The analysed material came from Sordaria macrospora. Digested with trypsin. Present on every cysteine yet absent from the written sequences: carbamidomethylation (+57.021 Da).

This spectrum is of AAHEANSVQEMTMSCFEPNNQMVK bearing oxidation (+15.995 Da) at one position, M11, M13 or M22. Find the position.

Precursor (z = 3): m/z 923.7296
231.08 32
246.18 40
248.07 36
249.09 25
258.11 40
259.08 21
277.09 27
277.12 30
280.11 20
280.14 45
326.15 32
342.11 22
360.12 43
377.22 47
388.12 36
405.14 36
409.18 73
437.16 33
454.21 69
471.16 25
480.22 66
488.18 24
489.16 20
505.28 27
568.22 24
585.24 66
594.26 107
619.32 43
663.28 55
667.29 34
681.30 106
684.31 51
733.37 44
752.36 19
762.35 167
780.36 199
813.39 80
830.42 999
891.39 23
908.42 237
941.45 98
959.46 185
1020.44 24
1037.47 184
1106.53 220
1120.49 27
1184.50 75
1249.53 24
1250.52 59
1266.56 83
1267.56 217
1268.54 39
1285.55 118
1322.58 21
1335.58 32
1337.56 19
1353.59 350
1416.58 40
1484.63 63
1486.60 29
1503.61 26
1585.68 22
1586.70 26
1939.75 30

What is seen for b11 at 1184.50, b12 at 1285.55 and y12 at 1484.63 fits M11 and does not fit M13. y7 at 830.42, y9 at 1106.53 and y11 at 1353.59: consistent with M11, not with M22. M11 carries the modification: AAHEANSVQEM[Oxidation]TMSCFEPNNQMVK.

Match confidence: firm, 99%
Peak annotations: 830.42 (y7), 1353.59 (y11), 908.42 (b9), 1106.53 (y9), 780.36 (b8), 959.46 (y8), 1037.47 (b10), 762.35 (b8-H2O), 1285.55 (b12), 594.26 (b6), 681.30 (b7), 941.45 (y8-H2O), 1266.56 (y10), 813.39 (y7-NH3), 1184.50 (b11), 409.18 (b4), 454.21 (int. PNNQ), 480.22 (b5), 585.24 (int. PNNQM), 1484.63 (y12), 663.28 (b7-H2O), 684.31 (int. PNNQMV), 377.22 (y3), 280.14 (b3), 733.37 (y6), 619.32 (y5), 1416.58 (b13), 258.11 (int. QE), 246.18 (y2), 248.07 (int. SC), 405.14 (int. QEM[Oxidation]), 1335.58 (y11-H2O), 231.08 (int. M[Oxidation]T-H2O), 326.15 (int. PNN), 277.12 (int. FE), 1939.75 (b17), 1486.60 (b14-NH3), 277.09 (int. EM[Oxidation]), 505.28 (y4), 1586.70 (y13 isotope), 1503.61 (b14), 249.09 (int. M[Oxidation]T), 1020.44 (b10-NH3), 1249.53 (y10-NH3), 891.39 (b9-NH3), 1585.68 (y13), 259.08 (int. EM[Oxidation]-H2O), 752.36 (a8)